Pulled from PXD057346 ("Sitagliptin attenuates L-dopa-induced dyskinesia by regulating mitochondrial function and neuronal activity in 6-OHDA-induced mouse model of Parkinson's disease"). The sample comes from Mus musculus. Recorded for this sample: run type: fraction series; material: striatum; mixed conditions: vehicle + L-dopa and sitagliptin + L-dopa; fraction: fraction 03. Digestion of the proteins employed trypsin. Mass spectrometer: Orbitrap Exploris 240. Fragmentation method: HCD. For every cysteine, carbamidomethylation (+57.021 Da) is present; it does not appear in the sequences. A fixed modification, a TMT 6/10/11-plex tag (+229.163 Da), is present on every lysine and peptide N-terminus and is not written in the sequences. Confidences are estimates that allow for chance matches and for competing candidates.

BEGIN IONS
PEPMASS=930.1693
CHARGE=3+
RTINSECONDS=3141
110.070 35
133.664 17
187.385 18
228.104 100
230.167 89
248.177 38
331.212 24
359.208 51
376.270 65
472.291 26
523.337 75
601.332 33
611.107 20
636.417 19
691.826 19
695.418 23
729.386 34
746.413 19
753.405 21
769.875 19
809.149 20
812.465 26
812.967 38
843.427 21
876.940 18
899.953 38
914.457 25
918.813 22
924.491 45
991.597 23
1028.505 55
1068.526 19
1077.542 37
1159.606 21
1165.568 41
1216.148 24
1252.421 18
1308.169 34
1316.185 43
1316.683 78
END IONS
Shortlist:
* ELEQNANHPHRIEIQNIFK (confidence 99%)
PTMs: only the fixed ones
Chemical formula: C118[13C]8H200N34[15N]2O35
Calculated mass: 2787.5186 Da
Protein: BAG family molecular chaperone regulator 5 (Bag5, Q8CI32)
Position in protein: 81-99
Protein's organism: Mus musculus
Stretches of unproven order: P9-H10, R11-E13, I14-N16
Marked peaks: imm. H 110.070, cleaved tag 230.167, a1 331.212, b1 359.208, y1 376.270, b2 472.291, y2 523.337, b3 601.332, y3 636.417, b10-NH3++ 691.826, y9++ 695.418, b4 729.386, b11-NH3++ 769.875, y11++ 812.465, y11++ isotope 812.967, b5 843.427, b6 914.457, p-NH3+++ 924.491, y6 991.597, b7 1028.505, b16-NH3++ 1068.526, b8 1165.568